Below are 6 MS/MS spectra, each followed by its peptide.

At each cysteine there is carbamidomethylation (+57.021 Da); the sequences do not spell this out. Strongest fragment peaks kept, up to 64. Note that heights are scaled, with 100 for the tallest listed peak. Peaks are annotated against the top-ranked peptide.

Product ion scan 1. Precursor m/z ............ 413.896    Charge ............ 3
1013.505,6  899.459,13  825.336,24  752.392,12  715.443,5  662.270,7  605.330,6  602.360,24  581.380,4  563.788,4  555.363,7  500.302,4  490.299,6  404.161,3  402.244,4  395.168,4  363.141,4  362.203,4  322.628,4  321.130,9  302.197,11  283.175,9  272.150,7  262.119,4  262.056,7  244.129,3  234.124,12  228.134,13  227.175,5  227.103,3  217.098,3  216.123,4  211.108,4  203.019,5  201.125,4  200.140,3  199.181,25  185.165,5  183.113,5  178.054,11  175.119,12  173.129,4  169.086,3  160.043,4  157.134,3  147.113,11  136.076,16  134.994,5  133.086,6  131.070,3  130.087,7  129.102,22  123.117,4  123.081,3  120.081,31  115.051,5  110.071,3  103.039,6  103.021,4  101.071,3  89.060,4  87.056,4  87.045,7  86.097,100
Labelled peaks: {"147.11": "y(1)", "362.20": "y(3)", "490.30": "y(4)", "605.33": "y(5)", "752.39": "y(6)", "899.46": "y(7)", "1013.51": "y(8)", "227.18": "b(2)", "129.10": "y(1)-H2O", "130.09": "y(1)-NH3", "199.18": "a(2)", "200.14": "LN-CO internal", "228.13": "LN internal", "234.12": "NF-CO internal", "244.13": "DK internal", "262.12": "NF internal", "86.10": "immonium L/I", "87.06": "immonium N", "120.08": "immonium F"}
Match: ILNFFDKNTK 0.99

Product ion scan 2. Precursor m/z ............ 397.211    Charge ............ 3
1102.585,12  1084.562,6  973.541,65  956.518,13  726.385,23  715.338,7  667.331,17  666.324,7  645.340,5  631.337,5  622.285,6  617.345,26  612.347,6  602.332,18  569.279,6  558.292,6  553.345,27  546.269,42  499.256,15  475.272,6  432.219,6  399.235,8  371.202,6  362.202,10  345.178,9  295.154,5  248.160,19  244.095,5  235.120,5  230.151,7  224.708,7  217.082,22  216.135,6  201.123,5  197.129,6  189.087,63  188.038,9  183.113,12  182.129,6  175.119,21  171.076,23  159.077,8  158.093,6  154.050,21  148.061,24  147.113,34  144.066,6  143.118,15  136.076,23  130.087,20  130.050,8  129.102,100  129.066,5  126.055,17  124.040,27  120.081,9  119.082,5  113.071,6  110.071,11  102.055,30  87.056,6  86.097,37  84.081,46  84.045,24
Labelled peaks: {"147.11": "y(1)", "248.16": "y(2)", "362.20": "y(3)", "973.54": "y(8)", "1102.59": "y(9)", "217.08": "b(2)", "715.34": "b(6)", "129.10": "y(1)-H2O", "130.09": "y(1)-NH3", "230.15": "y(2)-H2O", "345.18": "y(3)-NH3", "956.52": "y(8)-NH3", "189.09": "a(2)", "371.20": "VRD internal", "84.05": "immonium E-H2O", "84.08": "immonium K-NH3", "86.10": "immonium L/I", "87.06": "immonium N", "102.06": "immonium E"}
Match: SEVRDQINTK 0.99

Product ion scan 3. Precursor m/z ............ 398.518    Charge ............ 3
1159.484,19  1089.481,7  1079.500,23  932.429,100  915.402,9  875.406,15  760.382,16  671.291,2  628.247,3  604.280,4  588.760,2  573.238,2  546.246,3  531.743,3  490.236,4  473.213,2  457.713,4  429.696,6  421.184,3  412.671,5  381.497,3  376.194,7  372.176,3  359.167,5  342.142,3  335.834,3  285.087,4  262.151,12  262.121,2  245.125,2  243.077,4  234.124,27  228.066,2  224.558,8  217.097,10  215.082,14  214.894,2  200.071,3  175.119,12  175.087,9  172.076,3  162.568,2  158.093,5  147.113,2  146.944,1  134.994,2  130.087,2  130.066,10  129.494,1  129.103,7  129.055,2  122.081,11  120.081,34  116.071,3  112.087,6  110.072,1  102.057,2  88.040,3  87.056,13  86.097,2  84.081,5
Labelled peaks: {"175.12": "y(1)", "262.15": "y(2)", "376.19": "y(3)", "490.24": "y(4)", "604.28": "y(5)", "760.38": "y(6)", "875.41": "y(7)", "932.43": "y(8)", "1079.50": "y(9)", "262.12": "b(2)", "158.09": "y(1)-NH3", "245.13": "y(2)-NH3", "359.17": "y(3)-NH3", "473.21": "y(4)-NH3", "429.70": "y(7)-NH3 2+", "915.40": "y(8)-NH3", "457.71": "y(8)-H2O 2+", "531.74": "y(9)-NH3 2+", "573.24": "b(5)-NH3", "87.06": "a(1)", "234.12": "a(2)", "88.04": "immonium D", "112.09": "immonium R-NH3", "120.08": "immonium F"}
Match: NFGDRNNNSR 0.99

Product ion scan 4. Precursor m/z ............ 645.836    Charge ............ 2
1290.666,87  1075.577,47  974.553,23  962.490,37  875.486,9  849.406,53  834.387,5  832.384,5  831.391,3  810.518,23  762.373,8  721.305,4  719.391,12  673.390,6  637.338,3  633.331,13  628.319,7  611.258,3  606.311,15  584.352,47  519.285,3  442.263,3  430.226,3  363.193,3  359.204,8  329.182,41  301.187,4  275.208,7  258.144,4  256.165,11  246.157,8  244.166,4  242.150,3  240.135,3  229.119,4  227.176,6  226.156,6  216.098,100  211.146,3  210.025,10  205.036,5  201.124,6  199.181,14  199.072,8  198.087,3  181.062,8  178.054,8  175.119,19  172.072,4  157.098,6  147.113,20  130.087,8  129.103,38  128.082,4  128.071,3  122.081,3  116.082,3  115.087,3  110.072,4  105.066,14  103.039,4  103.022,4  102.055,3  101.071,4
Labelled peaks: {"147.11": "y(1)", "519.29": "y(4)", "633.33": "y(5)", "762.37": "y(6)", "849.41": "y(7)", "962.49": "y(8)", "1075.58": "y(9)", "216.10": "b(2)", "329.18": "b(3)", "442.26": "b(4)", "129.10": "y(1)-H2O", "130.09": "y(1)-NH3", "258.14": "y(2)-H2O", "831.39": "y(7)-H2O", "832.38": "y(7)-NH3", "198.09": "b(2)-H2O", "199.07": "b(2)-NH3", "301.19": "a(3)", "1290.67": "prec", "199.18": "LL-CO internal", "201.12": "LS internal", "227.18": "LL internal", "242.15": "QL internal", "101.07": "immonium Q", "102.06": "immonium E"}
Match: SQLLSENRSEK 0.99

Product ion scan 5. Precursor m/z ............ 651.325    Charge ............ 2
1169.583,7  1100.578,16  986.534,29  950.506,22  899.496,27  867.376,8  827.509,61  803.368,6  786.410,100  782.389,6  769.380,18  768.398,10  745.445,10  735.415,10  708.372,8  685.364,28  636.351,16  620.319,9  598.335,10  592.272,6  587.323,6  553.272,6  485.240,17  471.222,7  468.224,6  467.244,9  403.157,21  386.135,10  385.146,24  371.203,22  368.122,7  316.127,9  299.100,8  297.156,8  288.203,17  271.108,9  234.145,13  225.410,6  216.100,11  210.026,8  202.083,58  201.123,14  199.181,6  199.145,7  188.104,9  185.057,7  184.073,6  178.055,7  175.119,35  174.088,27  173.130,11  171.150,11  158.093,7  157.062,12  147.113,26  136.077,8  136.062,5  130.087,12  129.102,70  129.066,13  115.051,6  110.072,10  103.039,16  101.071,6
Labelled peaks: {"147.11": "y(1)", "234.15": "y(2)", "371.20": "y(3)", "485.24": "y(4)", "598.34": "y(5)", "685.36": "y(6)", "786.41": "y(7)", "899.50": "y(8)", "986.53": "y(9)", "1100.58": "y(10)", "202.08": "b(2)", "316.13": "b(3)", "403.16": "b(4)", "129.10": "y(1)-H2O", "130.09": "y(1)-NH3", "467.24": "y(4)-H2O", "468.22": "y(4)-NH3", "768.40": "y(7)-H2O", "769.38": "y(7)-NH3", "1169.58": "y(11)-H2O", "184.07": "b(2)-H2O", "185.06": "b(2)-NH3", "299.10": "b(3)-NH3", "385.15": "b(4)-H2O", "386.14": "b(4)-NH3", "174.09": "a(2)", "173.13": "SI-CO internal", "201.12": "SI internal", "110.07": "immonium H"}
Match: NSNSITSLNHSK 0.99

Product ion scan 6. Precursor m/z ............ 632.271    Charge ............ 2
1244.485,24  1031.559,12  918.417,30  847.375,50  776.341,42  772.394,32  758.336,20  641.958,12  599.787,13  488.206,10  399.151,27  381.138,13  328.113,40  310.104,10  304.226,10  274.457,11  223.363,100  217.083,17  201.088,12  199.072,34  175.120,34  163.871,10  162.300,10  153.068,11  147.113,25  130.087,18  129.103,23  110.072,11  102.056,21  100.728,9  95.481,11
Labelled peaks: {"147.11": "y(1)", "776.34": "y(7)", "847.38": "y(8)", "918.42": "y(9)", "217.08": "b(2)", "488.21": "b(5)", "129.10": "y(1)-H2O", "130.09": "y(1)-NH3", "758.34": "y(7)-H2O", "199.07": "b(2)-H2O", "328.11": "b(3)-H2O", "399.15": "b(4)-H2O", "102.06": "a(1)", "201.09": "EA internal"}
Match: ESEAAEEANEGK 0.90

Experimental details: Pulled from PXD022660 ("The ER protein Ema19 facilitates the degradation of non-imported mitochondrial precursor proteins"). Organisms in this study: Chlamydomonas reinhardtii and Saccharomyces cerevisiae. The proteins underwent trypsin digestion. Tandem mass spectra were obtained on Q Exactive HF. These are deconvoluted peaks, so an ion of higher charge, the precursor included, can appear at its 1+ m/z.